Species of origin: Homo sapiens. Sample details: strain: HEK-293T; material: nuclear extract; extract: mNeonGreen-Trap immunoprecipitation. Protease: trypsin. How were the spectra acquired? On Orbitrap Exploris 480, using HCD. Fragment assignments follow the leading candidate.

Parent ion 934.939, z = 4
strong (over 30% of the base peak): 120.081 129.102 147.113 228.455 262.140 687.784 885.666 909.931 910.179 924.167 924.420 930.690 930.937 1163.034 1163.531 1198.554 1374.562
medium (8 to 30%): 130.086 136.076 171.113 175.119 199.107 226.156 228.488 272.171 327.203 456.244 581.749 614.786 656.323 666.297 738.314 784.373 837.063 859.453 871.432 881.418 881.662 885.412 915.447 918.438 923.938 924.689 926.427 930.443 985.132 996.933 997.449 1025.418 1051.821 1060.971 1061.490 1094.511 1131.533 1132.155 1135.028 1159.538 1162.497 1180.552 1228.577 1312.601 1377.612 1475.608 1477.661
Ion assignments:
- y1 +K, 147.113
- y2 +D, 262.140
- y6, 666.297
- y9 +TEE, 1025.418
- y10 +H, 1162.497
- y10(2+), 581.749
- y12 +PD, 1374.562
- y12(2+), 687.784
- y13 +T, 1475.608
- y13(2+), 738.314
- y17(2+), 996.933
- y18(2+) +K, 1060.971
- y20(2+) +GF, 1163.034
- y21(2+) +A, 1198.554
- y22(3+) +L, 837.063
- y23(2+) +D, 1312.601
- y26(3+) +SLE, 985.132
- y29(3+) +EAQ, 1094.511
- y31(4+) +KE, 885.412
- b2 +TP, 199.107
- b3 +K, 327.203
- b4 +E, 456.244
- b6 +EA, 656.323
- b7 +Q, 784.373
- b8 +S, 871.432
- b11 +LED, 1228.577
- b11(2+), 614.786
- y1-H2O, 129.102
- y1-NH3, 130.086
- a2, 171.113
- prec-H2O(4+), 930.443
- prec-NH3(4+), 930.690
- internal PK, 226.156
- imm F, 120.081
- y31(4+) M+1, 885.666
- prec-NH3(4+) M+1, 930.937
- y20(2+) M+1, 1163.531
Proposed peptides:
#1 TPKEEAQSLEDLAGFKELFQTPDHTEESTTDDK (0.99)
PTMs: none | Intensity explained: 66% | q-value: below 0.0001 | Organism: Homo sapiens | Measured neutral mass: 3735.727 Da | Residues whose order the peaks leave open: T1-P2, E5-A6, L9-E10, G14-F15, E17-Q20, P22-D23, T25-E27, S28-D31